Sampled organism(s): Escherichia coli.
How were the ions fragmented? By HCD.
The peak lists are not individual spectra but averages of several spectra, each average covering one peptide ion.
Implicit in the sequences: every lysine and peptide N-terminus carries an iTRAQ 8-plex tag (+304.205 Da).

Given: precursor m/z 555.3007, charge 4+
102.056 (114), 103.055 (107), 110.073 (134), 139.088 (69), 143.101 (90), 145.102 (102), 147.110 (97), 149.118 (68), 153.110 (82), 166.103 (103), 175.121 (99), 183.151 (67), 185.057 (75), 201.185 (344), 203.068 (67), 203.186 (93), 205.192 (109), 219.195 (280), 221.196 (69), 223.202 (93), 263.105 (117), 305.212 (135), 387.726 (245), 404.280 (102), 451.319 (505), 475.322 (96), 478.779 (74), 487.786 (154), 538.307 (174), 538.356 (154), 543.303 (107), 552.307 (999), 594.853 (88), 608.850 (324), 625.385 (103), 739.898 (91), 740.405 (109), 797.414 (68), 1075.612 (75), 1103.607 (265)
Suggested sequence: TRPDLSEIFDDSSK
Match probability: 99%
Lower-ranked matches: none found
Mods: only the fixed ones | Backbone bonds with an ion: 8 of 13 | Source protein: Phosphate acetyltransferase (pta, P0A9M8) | Residues whose order the peaks leave open: T1-D4, L5-S6, F9-D10
Peak labels: 552.307 b7++; 451.319 y1; 608.850 b8++; 1103.607 b7; 387.726 b4++; 538.356 y2; 487.786 b6++; 305.212 whole tag; 263.105 internal FD; 102.056 imm E; 740.405 y4; 543.303 b7-H2O++; 625.385 y3; 739.898 b10++; 1075.612 a7; 185.057 internal DS-H2O; 478.779 b6-H2O++; 797.414 b11++; 203.068 internal DS